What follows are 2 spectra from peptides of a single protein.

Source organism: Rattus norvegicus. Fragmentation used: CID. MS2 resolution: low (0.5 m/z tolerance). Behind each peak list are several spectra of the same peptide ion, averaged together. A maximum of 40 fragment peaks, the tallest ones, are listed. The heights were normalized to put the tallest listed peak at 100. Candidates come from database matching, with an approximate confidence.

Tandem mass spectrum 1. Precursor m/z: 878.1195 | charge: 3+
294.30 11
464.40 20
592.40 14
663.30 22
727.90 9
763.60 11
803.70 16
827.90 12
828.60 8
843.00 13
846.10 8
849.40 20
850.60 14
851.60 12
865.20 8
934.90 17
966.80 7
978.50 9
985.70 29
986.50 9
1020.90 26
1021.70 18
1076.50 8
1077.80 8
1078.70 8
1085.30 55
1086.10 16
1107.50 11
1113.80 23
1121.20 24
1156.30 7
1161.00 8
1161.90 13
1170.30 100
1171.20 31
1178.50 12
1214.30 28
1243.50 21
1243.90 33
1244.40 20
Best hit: AEMQQILQGLDKVAEEWAQGIFK (confident)
Identified fragments: 1170.30 b21 2+; 1085.30 b19 2+; 1243.90 b22 2+; 985.70 b17 2+; 1020.90 b18 2+; 1113.80 b20 2+; 663.30 y6; 849.40 y7; 592.40 y5; 850.60 y7 isotope; 1178.50 y10; 827.90 b15 2+; 763.60 b14 2+; 1107.50 y9; 727.90 b13 2+; 978.50 y8; 1161.00 b21-H2O 2+; 846.10 y15 2+; 966.80 y17 2+

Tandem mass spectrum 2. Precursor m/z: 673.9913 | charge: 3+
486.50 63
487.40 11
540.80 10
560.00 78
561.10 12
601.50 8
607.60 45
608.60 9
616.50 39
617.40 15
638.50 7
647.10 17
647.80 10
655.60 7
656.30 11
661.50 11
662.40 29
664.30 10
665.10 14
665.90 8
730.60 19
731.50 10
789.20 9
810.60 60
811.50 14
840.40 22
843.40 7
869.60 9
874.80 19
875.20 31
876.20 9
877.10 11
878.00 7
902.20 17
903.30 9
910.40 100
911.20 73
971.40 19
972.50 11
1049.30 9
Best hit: AEAEC(+57.02)EVLFPGYTHLQR (confident)
Identified fragments: 910.40 y15 2+; 560.00 y9 2+; 486.50 y8 2+; 810.60 y13 2+; 616.50 y10 2+; 875.20 y14 2+; 730.60 y12 2+; 971.40 y8; 902.20 b8; 972.50 y8 isotope; 540.80 y13 3+; 789.20 b7; 903.30 b8 isotope; 1049.30 b9

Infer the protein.
Argininosuccinate lyase (Asl, P20673).

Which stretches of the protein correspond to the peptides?
AEMQQILQGLDKVAEEWAQGIFK (58-80), AEAECEVLFPGYTHLQR (147-163).

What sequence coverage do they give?
The covered part amounts to 40 of 461 residues (9%).